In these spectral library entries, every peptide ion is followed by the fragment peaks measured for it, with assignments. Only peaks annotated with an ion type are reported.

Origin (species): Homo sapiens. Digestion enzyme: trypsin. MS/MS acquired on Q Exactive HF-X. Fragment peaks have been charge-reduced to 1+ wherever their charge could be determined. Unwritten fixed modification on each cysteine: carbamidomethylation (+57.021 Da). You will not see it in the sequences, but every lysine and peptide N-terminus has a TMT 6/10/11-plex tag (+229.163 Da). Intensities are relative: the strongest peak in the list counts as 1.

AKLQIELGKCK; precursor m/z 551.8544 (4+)
	230.171 = 1.00 (intact tag)
	273.213 = 0.07 (a1)
	301.208 = 0.10 (b1)
	376.277 = 0.16 (y1)
	536.307 = 0.20 (y2)
	630.472 = 0.15 (a2)
	658.467 = 0.20 (b2)
	743.556 = 0.23 (a3)
	771.551 = 0.22 (b3)
	871.616 = 0.22 (a4)
	899.610 = 0.68 (b4)
	950.588 = 0.17 (y4)
	984.699 = 0.11 (a5)
	1012.695 = 0.20 (b5)
	1063.673 = 0.27 (y5)
	1113.742 = 0.12 (a6)
	1141.738 = 0.52 (b6)
	1192.716 = 0.23 (y6)
	1254.822 = 0.09 (b7)
	1305.800 = 0.21 (y7)
	1433.858 = 0.09 (y8)
	1546.941 = 0.10 (y9)
Est. probability: 99%

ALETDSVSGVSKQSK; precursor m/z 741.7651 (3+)
	101.071 = 0.02 (immonium Q)
	230.171 = 0.37 (intact tag)
	273.213 = 0.06 (a1)
	301.208 = 0.13 (b1)
	376.277 = 0.05 (y1)
	386.297 = 0.02 (a2)
	414.292 = 0.07 (b2)
	463.309 = 0.05 (y2)
	543.335 = 0.07 (b3)
	591.368 = 0.04 (y3)
	644.384 = 0.02 (b4)
	759.411 = 0.10 (b5)
	846.443 = 0.05 (b6)
	945.511 = 0.02 (b7)
	948.626 = 0.03 (y4)
	1035.660 = 0.07 (y5)
	1089.560 = 0.02 (b9)
	1134.728 = 0.02 (y6)
	1188.633 = 0.02 (b10)
	1191.750 = 0.05 (y7)
	1278.781 = 0.10 (y8)
	1464.883 = 0.10 (y10)
	1579.911 = 0.03 (y11)
	1632.927 = 0.02 (b12)
	1680.958 = 0.05 (y12)
	1810.002 = 0.04 (y13)
	1923.086 = 0.04 (y14)
	2223.287 = 1.00 (p)
Est. probability: 99%

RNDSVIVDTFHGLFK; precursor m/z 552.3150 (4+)
	110.072 = 1.00 (immonium H)
	120.081 = 0.40 (immonium F)
	230.171 = 0.51 (intact tag)
	376.277 = 0.30 (y1)
	502.299 = 0.16 (y11 3+)
	523.346 = 0.28 (y2)
	615.343 = 0.44 (b3)
	636.431 = 0.12 (y3)
	693.451 = 0.41 (y4)
	702.375 = 0.09 (b4)
	773.449 = 0.15 (a5)
	801.440 = 0.13 (b5)
	886.533 = 0.11 (a6)
	914.528 = 0.25 (b6)
	1013.596 = 0.13 (b7)
	1128.625 = 0.85 (b8)
	1211.662 = 0.30 (b9-H2O)
	1229.672 = 0.34 (b9)
	1376.735 = 0.10 (b10)
Est. probability: 99%

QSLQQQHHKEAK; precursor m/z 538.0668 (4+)
	101.071 = 0.32 (immonium Q)
	102.055 = 0.08 (immonium E)
	110.072 = 0.82 (immonium H)
	230.171 = 0.88 (intact tag)
	376.276 = 0.15 (y1)
	427.252 = 0.05 (b2-H2O)
	445.262 = 0.33 (b2)
	447.314 = 0.13 (y2)
	530.352 = 0.08 (a3)
	558.346 = 0.33 (b3)
	576.355 = 0.18 (y3)
	659.401 = 0.06 (y7-H2O 2+)
	659.889 = 0.06 (y7-NH3 2+)
	686.405 = 0.34 (b4)
	814.463 = 0.17 (b5)
	933.615 = 0.45 (y4)
	942.525 = 0.12 (b6)
	1070.674 = 1.00 (y5)
	1207.735 = 0.28 (y6)
	1317.779 = 0.06 (y7-H2O)
Est. probability: 99%

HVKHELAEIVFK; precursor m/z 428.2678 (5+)
	102.055 = 0.04 (immonium E)
	110.071 = 0.10 (immonium H)
	120.081 = 1.00 (immonium F)
	230.171 = 0.15 (intact tag)
	359.250 = 0.01 (y1-NH3)
	367.229 = 0.03 (b1)
	376.277 = 0.52 (y1)
	466.297 = 0.01 (b2)
	523.346 = 0.29 (y2)
	823.557 = 0.07 (b3)
	932.622 = 0.10 (a4)
	960.617 = 0.15 (b4)
	1061.664 = 0.12 (a5)
	1089.660 = 0.47 (b5)
	1174.749 = 0.08 (a6)
	1202.744 = 0.32 (b6)
	1245.785 = 0.01 (a7)
	1273.781 = 0.31 (b7)
	1374.830 = 0.05 (a8)
	1402.825 = 0.31 (b8)
Est. probability: 99%